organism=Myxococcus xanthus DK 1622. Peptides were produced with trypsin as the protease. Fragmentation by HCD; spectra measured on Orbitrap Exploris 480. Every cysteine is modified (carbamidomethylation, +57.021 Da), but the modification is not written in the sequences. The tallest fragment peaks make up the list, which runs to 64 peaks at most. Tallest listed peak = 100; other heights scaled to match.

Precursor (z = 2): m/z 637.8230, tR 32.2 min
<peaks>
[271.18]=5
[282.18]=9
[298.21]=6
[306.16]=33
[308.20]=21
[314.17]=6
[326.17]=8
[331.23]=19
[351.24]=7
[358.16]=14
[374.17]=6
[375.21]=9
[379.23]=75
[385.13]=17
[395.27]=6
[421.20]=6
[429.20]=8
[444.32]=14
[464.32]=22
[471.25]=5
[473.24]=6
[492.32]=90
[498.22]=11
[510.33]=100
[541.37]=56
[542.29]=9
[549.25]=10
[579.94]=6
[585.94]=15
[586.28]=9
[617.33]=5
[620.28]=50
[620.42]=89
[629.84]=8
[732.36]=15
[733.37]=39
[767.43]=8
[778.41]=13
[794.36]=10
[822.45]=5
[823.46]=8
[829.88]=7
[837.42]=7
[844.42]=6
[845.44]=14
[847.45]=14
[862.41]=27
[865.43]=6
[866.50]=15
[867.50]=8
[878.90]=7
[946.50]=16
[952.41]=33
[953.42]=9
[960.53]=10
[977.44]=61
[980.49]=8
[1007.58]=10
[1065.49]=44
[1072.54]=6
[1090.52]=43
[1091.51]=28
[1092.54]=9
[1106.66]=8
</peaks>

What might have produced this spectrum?
ALLDELAQDMR
Probability: 0.99

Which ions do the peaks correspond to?
mz,ion
306.16,y2
549.25,y4
620.28,y5
733.37,y6
862.41,y7
977.44,y8
1090.52,y9
298.21,b3
542.29,b5
314.17,internal-ELA
358.16,internal-LDE
429.20,internal-DELA
471.25,internal-LLDE

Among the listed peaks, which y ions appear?
y2, y4, y5, y6, y7, y8 and y9.

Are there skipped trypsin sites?
None were missed.

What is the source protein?
N-acetylmuramoyl-L-alanine amidase (MXAN_2814, Q1D8J2), residues 344 to 354.